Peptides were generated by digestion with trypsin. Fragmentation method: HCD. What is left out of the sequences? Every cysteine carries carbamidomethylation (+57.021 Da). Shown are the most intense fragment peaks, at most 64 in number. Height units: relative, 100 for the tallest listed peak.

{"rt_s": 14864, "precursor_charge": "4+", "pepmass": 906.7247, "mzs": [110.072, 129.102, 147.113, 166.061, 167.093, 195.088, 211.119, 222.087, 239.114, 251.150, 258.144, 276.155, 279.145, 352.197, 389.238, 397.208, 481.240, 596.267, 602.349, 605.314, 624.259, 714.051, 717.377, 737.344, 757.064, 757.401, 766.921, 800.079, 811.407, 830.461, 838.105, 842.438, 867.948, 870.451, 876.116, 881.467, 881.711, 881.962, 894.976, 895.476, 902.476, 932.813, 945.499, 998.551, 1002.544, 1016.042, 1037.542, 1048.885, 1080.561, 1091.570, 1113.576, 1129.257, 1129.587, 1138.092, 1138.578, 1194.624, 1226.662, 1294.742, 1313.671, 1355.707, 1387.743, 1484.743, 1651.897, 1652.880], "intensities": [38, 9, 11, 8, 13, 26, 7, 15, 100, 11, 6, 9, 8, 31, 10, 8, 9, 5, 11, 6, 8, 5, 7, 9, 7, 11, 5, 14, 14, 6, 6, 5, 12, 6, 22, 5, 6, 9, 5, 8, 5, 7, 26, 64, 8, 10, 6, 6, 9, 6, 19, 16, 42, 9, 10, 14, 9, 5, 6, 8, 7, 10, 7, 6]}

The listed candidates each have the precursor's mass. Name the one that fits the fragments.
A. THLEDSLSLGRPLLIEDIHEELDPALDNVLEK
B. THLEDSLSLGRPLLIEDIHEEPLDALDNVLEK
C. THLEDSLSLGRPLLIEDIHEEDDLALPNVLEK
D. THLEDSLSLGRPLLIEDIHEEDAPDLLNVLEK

A: THLEDSLSLGRPLLIEDIHEELDPALDNVLEK. How many b and y ions does each candidate match? 27 for A, 23 for B, 21 for C and 21 for D.

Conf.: almost certain
Fragment annotation:
147.113  y1
276.155  y2
389.238  y3
602.349  y5
717.377  y6
830.461  y7
998.551  y9
1113.576  y10
1226.662  y11
1355.707  y12
1484.743  y13
811.407  y14^2
867.948  y15^2
1091.570  y29^3
1129.257  y30^3
881.467  y31^4
239.114  b2
352.197  b3
481.240  b4
596.267  b5
605.314  b11^2
766.921  b14^2
945.499  b17^2
714.051  b19^3
757.064  b20^3
800.079  b21^3
1313.671  b23^2
876.116  b23^3
129.102  y1-H2O
258.144  y2-H2O
211.119  a2
902.476  parent-NH3^4
251.150  HL internal
397.208  LDPA internal
110.072  imm(H)
757.401  b20^3+i
881.711  y31^4+i
881.962  y31^4+2i
1129.587  y30^3+i